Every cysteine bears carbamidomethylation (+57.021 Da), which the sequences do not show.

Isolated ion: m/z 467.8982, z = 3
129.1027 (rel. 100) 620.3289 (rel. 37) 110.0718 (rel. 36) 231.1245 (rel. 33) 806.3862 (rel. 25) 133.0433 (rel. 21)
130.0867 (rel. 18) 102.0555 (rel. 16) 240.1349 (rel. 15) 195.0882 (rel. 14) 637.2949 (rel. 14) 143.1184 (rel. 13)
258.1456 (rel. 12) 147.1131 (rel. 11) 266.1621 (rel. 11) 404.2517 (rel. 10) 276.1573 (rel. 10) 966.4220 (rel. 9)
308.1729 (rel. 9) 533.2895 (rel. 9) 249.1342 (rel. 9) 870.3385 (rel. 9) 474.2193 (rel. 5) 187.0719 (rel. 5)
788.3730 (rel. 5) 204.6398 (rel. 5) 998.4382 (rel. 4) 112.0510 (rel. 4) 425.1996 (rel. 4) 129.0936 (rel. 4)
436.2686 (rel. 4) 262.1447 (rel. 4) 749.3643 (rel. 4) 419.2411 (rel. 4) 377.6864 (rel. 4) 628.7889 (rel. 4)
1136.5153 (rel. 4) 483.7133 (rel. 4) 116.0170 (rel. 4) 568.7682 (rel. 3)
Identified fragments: 102.0555 Imm-E, 110.0718 Imm-H, 129.1027 y1-18, 130.0867 y1-17, 133.0433 Imm-C(cam), 147.1131 y1, 187.0719 internal GE, 195.0882 internal HG, 249.1342 b2-17, 258.1456 y2-18, 266.1621 b2, 276.1573 y2, 308.1729 internal HGL, 404.2517 y3, 419.2411 b4-17, 425.1996 y11^3+, 436.2686 b4, 474.2193 internal ESEK, 483.7133 y8^2+, 533.2895 y4, 568.7682 y10^2+, 620.3289 y5, 628.7889 y11-17^2+, 637.2949 y11^2+, 749.3643 y6, 788.3730 y7-18, 806.3862 y7, 966.4220 y8, 998.4382 b9, 1136.5153 y10
Call: KHGLCGESEKEK, 99%
PTMs: only the fixed ones
Molecular formula: C57H96N18O21S
Precursor mass error: +0.7 ppm
Explained intensity: 82%
Measured neutral mass: 1400.673 Da
Residues the ladder does not order: G3-L4

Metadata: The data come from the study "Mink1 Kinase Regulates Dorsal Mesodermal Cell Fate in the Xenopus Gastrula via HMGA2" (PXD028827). Sample species: Xenopus tropicalis. Experimental condition: material: whole embryo lysate, soluble fraction; genotype: wild type; treatment: uninjected control; time: stage 10. Instrument = LTQ Orbitrap Elite.